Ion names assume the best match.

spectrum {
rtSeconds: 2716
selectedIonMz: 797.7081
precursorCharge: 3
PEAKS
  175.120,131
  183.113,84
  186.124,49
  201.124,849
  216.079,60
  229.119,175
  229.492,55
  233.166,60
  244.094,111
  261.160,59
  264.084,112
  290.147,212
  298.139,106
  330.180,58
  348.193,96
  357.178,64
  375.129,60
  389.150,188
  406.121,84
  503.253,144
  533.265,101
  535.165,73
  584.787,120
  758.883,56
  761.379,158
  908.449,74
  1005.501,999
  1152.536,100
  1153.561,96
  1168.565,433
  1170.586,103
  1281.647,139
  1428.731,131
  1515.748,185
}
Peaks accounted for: [(175.120, "y1"), (201.124, "a2"), (229.119, "b2"), (233.166, "internal FL-28"), (244.094, "internal NE"), (261.160, "internal FL"), (290.147, "y2"), (330.180, "internal LSF-18"), (348.193, "internal LSF"), (357.178, "internal NEL"), (389.150, "b3"), (406.121, "internal C[+57.0215]MN"), (503.253, "y8(2+)"), (533.265, "y4"), (535.165, "internal C[+57.0215]MNE"), (584.787, "y9(2+)"), (761.379, "y6"), (908.449, "y7"), (1005.501, "y8"), (1168.565, "y9"), (1281.647, "y10"), (1428.731, "y11"), (1515.748, "y12")]
Sequence: DIC[+57.0215]MNELSFLYPFLDKDDR 0.99
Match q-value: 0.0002 | Residues the ladder does not order: D1-I2, M4-L7, L14-D15, K16-D17

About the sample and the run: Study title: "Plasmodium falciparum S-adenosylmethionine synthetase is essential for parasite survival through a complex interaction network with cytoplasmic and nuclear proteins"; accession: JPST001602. Enzymatic digestion was performed using trypsin. The experiment used HCD for fragmentation.